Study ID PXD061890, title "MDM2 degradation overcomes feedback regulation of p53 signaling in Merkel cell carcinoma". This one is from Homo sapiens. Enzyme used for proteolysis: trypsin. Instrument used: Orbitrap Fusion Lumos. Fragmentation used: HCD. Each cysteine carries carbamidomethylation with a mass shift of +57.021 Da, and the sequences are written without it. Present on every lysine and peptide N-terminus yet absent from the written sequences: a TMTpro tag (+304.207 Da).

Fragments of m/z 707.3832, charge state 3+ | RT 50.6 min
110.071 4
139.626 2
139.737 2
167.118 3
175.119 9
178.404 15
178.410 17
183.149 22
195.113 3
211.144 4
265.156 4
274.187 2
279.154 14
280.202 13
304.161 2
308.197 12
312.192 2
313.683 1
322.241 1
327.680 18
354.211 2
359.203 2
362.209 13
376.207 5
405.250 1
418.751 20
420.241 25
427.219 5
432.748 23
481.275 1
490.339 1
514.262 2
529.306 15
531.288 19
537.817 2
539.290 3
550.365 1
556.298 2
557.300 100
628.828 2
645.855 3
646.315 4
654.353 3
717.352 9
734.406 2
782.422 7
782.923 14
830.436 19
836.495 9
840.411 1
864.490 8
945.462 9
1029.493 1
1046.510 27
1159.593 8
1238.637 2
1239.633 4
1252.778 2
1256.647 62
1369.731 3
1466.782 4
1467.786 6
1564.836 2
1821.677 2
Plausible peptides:
  DHPPIPITDLADNIER	0.99
PTMs: only the fixed ones
Molecular formula: C87[13C]7H151N23[15N]2O30
Monoisotopic mass: 2119.1234 Da
Mass error: +2.0 ppm
Bonds covered: 14 of 15
Measured neutral mass: 2119.128 Da
Peak assignments: 110.071 is imm(H); 167.118 is int(PP-CO); 175.119 is y(1); 183.149 is int(PI-CO); 195.113 is int(PP); 211.144 is int(PI); 279.154 is b(2)++; 304.161 is y(2); 308.197 is int(PPI); 312.192 is int(PIT); 327.680 is b(3)++; 376.207 is b(4)++; 405.250 is int(PPIP); 420.241 is b(1); 427.219 is int(PITD); 432.748 is b(5)++; 481.275 is b(6)++; 514.262 is y(4)-NH3; 529.306 is a(2); 531.288 is y(4); 537.817 is b(7)++; 539.290 is b(2)-H2O; 557.300 is b(2); 628.828 is y(11)++; 645.855 is b(9)++; 646.315 is y(5); 654.353 is b(3); 717.352 is y(6); 782.422 is y(14)++; 830.436 is y(7); 836.495 is a(5); 864.490 is b(5); 945.462 is y(8); 1029.493 is y(9)-NH3; 1046.510 is y(9); 1159.593 is y(10); 1238.637 is y(11)-H2O; 1256.647 is y(11); 1369.731 is y(12); 1466.782 is y(13); 1467.786 is y(13) isotope